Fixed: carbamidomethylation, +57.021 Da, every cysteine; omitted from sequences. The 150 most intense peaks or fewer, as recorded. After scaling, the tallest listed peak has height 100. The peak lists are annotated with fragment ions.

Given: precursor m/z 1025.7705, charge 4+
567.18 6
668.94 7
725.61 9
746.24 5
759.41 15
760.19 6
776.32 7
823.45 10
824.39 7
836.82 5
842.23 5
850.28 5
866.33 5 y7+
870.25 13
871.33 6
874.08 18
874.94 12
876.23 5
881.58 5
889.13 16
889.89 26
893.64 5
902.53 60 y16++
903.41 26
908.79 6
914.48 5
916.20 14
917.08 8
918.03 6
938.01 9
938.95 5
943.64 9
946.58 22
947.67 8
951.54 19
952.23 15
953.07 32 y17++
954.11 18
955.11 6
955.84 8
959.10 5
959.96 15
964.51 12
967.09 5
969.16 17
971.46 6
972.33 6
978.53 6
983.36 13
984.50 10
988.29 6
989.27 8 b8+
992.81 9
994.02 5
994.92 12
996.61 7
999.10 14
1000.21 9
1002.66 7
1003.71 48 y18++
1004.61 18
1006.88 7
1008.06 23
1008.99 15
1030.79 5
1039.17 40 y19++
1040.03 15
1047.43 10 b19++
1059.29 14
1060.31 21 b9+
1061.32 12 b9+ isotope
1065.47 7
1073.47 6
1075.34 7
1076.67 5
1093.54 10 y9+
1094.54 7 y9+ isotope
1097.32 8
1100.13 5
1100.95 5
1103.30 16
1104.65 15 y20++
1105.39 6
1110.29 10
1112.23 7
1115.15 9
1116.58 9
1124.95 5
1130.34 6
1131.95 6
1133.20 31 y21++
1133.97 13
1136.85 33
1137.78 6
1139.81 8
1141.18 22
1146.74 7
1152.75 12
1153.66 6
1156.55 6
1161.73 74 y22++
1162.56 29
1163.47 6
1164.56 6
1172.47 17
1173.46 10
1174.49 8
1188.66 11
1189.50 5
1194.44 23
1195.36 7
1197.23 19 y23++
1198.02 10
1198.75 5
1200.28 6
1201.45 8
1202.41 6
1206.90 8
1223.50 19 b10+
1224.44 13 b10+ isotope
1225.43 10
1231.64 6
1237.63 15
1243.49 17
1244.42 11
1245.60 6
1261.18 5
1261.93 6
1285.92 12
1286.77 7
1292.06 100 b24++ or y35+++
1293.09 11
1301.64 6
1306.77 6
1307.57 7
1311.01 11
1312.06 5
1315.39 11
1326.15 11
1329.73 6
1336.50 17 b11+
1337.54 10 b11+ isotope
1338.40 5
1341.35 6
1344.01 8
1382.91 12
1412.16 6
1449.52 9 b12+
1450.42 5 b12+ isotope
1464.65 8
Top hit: LLYECNPVAYIIEQAGGMATTGTQPVLDVKPESIHQR isolated at M+1
Estimated probability: 85%
Other candidates: LLYECNPVAYIIEQ(+0.98)AGGMATTGTQPVLDVKPESIHQR (5%)
PTMs: only the fixed ones | Molecular formula: C180H288N48O57S2 | Neutral mass: 4099.053 Da (M+1 peak) | Order not shown by the fragments: L1-V8, E13-Q14, G22-D28, V29-K30, P31-R37

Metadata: Digestion: trypsin. Ion dissociation was performed by CID. Fragment tolerance: 0.5 m/z.